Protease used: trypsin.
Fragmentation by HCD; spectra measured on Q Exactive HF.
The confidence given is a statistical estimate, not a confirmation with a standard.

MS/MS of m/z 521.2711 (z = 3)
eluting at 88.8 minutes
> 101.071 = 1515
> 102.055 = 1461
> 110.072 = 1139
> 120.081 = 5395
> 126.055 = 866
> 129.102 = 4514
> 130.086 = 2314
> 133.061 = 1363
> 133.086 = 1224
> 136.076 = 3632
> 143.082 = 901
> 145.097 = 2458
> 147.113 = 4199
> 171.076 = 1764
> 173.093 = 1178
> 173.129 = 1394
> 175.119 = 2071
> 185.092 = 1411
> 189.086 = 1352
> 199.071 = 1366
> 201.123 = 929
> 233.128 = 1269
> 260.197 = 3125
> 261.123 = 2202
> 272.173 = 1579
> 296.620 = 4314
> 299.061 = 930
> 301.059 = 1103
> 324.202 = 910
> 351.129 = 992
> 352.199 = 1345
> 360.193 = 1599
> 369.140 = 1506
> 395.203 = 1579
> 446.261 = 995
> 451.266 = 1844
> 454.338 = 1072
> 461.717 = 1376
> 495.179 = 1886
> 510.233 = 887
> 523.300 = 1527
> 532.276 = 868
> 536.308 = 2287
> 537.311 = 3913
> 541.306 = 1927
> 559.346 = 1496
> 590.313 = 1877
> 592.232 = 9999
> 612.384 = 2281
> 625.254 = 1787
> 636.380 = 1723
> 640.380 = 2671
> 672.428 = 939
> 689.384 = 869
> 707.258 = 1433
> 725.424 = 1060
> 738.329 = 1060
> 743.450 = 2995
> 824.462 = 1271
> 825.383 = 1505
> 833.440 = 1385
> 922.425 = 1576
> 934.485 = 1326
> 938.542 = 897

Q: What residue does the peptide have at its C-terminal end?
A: That is arginine (R).

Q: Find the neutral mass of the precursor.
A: Applying (m/z − 1.00728) × 3 yields 1560.791 Da.

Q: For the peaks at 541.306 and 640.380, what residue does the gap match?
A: The step is 99.074; valine (V) has residue mass 99.068 and matches it.

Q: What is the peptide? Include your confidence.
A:
* SRPVTVPSIDDYGR, firm

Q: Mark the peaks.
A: 136.076 (Imm-Y); 175.119 (y1); 395.203 (y3); 461.717 (y8²⁺); 510.233 (y4); 523.300 (b5-H2O); 541.306 (b5); 612.384 (a6); 625.254 (y5); 640.380 (b6); 738.329 (y6); 824.462 (b8); 825.383 (y7); 922.425 (y8)

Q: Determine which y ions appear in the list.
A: y1, y3, y4, y5, y6, y7 and y8.

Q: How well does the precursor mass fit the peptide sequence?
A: Referenced to the computed m/z of 521.2705, the error is +1.2 ppm.

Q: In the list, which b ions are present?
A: b5, b6 and b8.

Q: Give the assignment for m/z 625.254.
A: m/z 625.254 corresponds to y5, i.e. the last 5 residues (DDYGR), charge 1+.